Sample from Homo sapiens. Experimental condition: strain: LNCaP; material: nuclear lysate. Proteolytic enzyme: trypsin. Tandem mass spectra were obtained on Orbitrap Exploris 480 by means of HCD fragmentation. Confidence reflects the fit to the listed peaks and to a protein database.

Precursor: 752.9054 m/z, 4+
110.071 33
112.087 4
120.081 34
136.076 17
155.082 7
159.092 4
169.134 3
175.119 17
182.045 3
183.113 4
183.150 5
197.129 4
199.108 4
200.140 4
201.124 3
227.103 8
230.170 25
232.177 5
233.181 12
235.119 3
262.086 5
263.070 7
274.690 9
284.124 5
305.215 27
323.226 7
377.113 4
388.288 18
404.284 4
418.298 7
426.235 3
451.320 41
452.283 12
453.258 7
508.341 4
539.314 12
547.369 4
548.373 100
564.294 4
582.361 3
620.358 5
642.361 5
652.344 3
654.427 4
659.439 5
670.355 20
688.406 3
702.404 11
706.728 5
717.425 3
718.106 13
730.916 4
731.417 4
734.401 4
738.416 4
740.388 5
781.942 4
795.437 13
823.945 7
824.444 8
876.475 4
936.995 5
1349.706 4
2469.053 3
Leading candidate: [+304.2071]-FSMPGFK[+304.2071]GEGPEVDM[+15.9949]NLPK[+304.2071] (confidence 99%)
Theoretical neutral mass: 3007.5969 Da | Error: -1.5 ppm | Intensity explained: 57% | Cleavages seen: 10 of 18 | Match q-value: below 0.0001 | Protein match: Neuroblast differentiation-associated protein AHNAK (AHNAK, Q09666) | Location: 1518-1536 | Organism: Homo sapiens | Order not shown by the fragments: P4-K7, P11-E12, V13-L17
Identified fragments: 120.08 is imm. F, 155.08 is internal PG, 199.11 is internal PE-CO, 227.10 is internal PE, 262.09 is internal M[+15.9949]N, 263.07 is internal DM[+15.9949], 274.69 is y2^2, 284.12 is internal EGP, 305.22 is tag ion, 377.11 is internal DM[+15.9949]N, 451.32 is y1, 452.28 is b1, 453.26 is y5-NH3^2, 539.31 is b2, 548.37 is y2, 642.36 is a3, 652.34 is b3-H2O, 670.36 is b3, 702.40 is b7^2, 730.92 is b8^2, 731.42 is b8^2 isotope, 795.44 is b9^2, 823.95 is b10^2, 824.44 is b10^2 isotope, 937.00 is b12^2